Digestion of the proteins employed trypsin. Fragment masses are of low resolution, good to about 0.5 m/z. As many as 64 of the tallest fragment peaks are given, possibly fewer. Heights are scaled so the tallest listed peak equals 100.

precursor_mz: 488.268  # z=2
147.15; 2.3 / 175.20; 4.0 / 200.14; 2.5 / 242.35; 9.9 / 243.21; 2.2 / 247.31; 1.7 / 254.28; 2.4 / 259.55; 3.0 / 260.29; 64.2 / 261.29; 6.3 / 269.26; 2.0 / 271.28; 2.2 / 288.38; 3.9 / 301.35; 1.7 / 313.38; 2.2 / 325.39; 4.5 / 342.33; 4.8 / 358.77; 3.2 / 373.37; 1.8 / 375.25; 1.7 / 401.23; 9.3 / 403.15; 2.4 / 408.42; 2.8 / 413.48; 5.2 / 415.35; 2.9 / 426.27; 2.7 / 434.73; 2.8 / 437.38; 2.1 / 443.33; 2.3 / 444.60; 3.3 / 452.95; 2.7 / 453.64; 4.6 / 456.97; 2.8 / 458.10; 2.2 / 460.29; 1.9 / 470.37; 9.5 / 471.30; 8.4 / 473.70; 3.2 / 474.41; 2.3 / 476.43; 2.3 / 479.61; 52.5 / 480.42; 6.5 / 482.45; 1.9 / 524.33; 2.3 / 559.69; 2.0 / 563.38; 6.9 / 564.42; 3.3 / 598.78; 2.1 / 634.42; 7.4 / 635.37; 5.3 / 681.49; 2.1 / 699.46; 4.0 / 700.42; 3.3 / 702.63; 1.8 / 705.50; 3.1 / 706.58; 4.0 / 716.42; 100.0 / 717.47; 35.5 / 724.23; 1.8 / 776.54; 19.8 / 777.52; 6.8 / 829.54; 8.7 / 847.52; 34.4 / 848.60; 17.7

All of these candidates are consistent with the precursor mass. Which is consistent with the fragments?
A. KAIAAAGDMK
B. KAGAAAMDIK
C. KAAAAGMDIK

C - KAAAAGMDIK. Matches (b and y ions) = 8 for A, 12 for B and 18 for C.

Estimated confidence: 99%
Labelled peaks: 147.15 y1 | 260.29 y2 | 563.38 y5 | 634.42 y6 | 705.50 y7 | 776.54 y8 | 847.52 y9 | 200.14 b2 | 271.28 b3 | 342.33 b4 | 413.48 b5 | 470.37 b6 | 716.42 b8 | 829.54 b9 | 242.35 y2-H2O | 254.28 b3-NH3 | 325.39 b4-NH3 | 699.46 b8-NH3 | 479.61 precursor-H2O^2+ | 564.42 y5 13C | 717.47 b8 13C | 777.52 y8 13C | 848.60 y9 13C